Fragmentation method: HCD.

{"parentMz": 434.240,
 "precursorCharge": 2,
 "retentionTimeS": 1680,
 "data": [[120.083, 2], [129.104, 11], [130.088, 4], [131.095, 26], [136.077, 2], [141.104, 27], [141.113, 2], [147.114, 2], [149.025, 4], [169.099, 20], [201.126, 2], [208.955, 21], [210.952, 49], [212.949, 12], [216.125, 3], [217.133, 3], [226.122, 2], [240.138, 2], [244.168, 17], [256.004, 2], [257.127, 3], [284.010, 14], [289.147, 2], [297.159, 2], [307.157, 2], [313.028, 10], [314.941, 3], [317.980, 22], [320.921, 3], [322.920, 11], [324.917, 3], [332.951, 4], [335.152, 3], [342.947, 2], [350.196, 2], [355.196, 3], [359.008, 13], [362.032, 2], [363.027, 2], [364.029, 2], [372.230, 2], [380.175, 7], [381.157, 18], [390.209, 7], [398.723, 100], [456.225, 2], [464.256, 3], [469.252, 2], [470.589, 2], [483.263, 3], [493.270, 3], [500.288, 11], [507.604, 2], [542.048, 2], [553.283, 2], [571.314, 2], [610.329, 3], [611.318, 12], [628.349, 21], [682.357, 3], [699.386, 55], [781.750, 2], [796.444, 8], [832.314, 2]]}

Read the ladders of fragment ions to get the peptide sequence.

Precursor neutral mass is 866.465 Da (m/z 434.240, charge state 2+).

y series (read from the C-terminus; start 19.018, water plus a proton):
y1 147.114: +128.096 = K
y2 244.168: +97.054 = P
y3 372.230: +128.062 = Q
y4 500.288: +128.058 = Q
y5 628.349: +128.061 = Q
y6 699.386: +71.037 = A
y7 796.444: +97.058 = P
Delta (MH+ - last y): 71.03 = A

Reading from the N-terminal end, the b series starts at a proton (1.007):
b2 169.099: +168.092 = a gap that may be A + P (this step gives no order)
b3 240.138: +71.039 = A

With a calculated mass of 866.461 Da, APAQQQPK is the matched peptide.

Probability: 0.99
What each peak is:
  129.104 y1-H2O
  130.088 y1-NH3
  141.104 a2
  147.114 y1
  169.099 b2
  226.122 internal QP
  240.138 b3
  244.168 y2
  257.127 internal QQ
  297.159 internal PAQ
  350.196 y6++
  355.196 y3-NH3
  372.230 y3
  390.209 y7-NH3++
  398.723 y7++
  456.225 internal AQQQ
  483.263 y4-NH3
  500.288 y4
  553.283 internal PAQQQ
  611.318 y5-NH3
  628.349 y5
  682.357 y6-NH3
  699.386 y6
  796.444 y7